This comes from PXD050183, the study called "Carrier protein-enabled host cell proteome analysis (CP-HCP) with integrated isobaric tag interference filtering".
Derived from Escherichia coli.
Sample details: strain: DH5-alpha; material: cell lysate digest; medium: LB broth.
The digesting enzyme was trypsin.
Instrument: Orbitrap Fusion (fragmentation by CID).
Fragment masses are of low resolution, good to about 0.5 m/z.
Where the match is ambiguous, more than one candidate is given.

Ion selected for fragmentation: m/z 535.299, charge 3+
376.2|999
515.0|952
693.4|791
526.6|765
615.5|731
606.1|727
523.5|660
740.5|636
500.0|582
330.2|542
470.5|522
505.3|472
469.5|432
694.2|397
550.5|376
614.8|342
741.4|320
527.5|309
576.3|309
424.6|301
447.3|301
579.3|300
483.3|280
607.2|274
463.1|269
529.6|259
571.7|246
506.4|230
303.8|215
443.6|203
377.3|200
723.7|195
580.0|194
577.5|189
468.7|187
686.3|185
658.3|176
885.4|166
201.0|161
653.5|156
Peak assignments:
  201.0 b(2)
  303.8 y(3)(2+)
  376.2 y(1)
  377.3 y(1) M+1
  443.6 b(9)(2+)
  500.0 b(10)(2+)
  505.3 y(2)
  550.5 b(11)(2+)
  606.1 y(3) or b(12)-H2O(2+)
  614.8 b(12)(2+)
  885.4 b(9)
Proposed sequence: AEAEQTLAALTEK[TMT6plex]
Reliability: high, 99%
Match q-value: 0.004
Taxon: Escherichia coli
Order not shown by the fragments: A1-E2, A3-A9